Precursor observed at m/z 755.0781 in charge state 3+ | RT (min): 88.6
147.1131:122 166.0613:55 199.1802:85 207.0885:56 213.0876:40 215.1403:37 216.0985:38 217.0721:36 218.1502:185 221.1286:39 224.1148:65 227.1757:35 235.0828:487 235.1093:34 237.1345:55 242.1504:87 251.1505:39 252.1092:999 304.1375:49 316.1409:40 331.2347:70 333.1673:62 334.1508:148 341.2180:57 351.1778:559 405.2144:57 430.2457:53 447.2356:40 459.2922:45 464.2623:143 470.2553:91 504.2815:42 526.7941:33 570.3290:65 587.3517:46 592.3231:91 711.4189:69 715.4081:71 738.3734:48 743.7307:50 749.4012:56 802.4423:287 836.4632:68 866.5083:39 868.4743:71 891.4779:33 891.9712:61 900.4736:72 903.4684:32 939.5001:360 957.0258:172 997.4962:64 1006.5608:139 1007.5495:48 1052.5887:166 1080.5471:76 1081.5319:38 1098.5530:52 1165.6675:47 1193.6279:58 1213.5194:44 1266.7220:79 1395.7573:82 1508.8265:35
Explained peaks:
ion	m/z
y1	147.1131
internal LL-CO	199.1802
internal TL	215.1403
internal SQ	216.0985
y2	218.1502
a2	224.1148
internal LL	227.1757
b2-NH3	235.0828
internal HV	237.1345
internal IQ	242.1504
internal LH	251.1505
b2	252.1092
y3	331.2347
b3-H2O	333.1673
b3-NH3	334.1508
internal VIQ	341.2180
b3	351.1778
internal IQY	405.2144
b4-NH3	447.2356
y4	459.2922
b4	464.2623
y8++	470.2553
internal VIQY	504.2815
y9++	526.7941
y5-NH3	570.3290
y5	587.3517
b5	592.3231
y6	715.4081
precursor-NH3+++	749.4012
y7	802.4423
y14++	836.4632
b7	868.4743
y15-H2O++	891.4779
y15-NH3++	891.9712
y15++	900.4736
y8	939.5001
y16++	957.0258
b8	997.4962
y17++	1006.5608
y9	1052.5887
b9-H2O	1080.5471
b9-NH3	1081.5319
b9	1098.5530
y10	1165.6675
b10-H2O	1193.6279
y11	1266.7220
y12	1395.7573
y13	1508.8265
Possible identities: {"NHVIQYLETLLHSQQQLAK": "99%"}
Modified residues: none
Precursor mass error: +0.2 ppm
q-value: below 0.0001
Source protein: Sorting nexin-1 (SNX1, Q05B62)
Species: Bos taurus
Stretches of unproven order: N1-H2

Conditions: The sample under study is from Bos taurus. Frozen pituitary tissue was bead-homogenised and the protein extracted, then digested with the PreOmics iST kit. Label-free LC-MS/MS used an M-Class UPLC coupled to a Q Exactive HF-X in random order. Proteins were quantified with MaxQuant. Sample conditions: material: anterior pituitary; treatment: high plane of nutrition; time: 21 weeks of age. The protease here was trypsin. Frag. method: HCD.